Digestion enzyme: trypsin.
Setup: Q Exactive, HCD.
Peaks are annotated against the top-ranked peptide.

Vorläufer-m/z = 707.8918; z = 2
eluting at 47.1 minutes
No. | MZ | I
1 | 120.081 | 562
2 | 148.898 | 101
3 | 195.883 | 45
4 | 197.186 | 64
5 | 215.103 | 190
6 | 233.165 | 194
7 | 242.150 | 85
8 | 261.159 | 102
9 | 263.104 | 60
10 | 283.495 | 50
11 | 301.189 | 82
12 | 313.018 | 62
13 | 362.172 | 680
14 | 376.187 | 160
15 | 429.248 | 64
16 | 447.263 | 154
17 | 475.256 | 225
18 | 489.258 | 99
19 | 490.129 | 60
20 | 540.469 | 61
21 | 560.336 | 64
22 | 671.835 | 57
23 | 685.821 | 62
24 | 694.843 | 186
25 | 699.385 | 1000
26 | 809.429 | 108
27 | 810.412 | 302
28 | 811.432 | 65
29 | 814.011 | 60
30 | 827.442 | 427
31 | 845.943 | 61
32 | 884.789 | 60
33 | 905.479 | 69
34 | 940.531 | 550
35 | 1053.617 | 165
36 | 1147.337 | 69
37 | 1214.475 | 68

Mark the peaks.
301.189 → y3
489.258 → y5
699.385 → y7
827.442 → y8
940.531 → y9
1053.617 → y10
215.103 → b2
362.172 → b3
475.256 → b4
810.412 → y8-NH3
447.263 → a4
233.165 → internal-FI-CO
242.150 → internal-LQ
261.159 → internal-FI
263.104 → internal-DF
376.187 → internal-DFI
120.081 → immonium F

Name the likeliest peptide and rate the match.
VDFILQPLGMGPK
Estimated confidence: 99%
Alternatives: none

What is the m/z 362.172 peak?
Identity of m/z 362.172: b3 - the first 3 residues (VDF), charge 1+.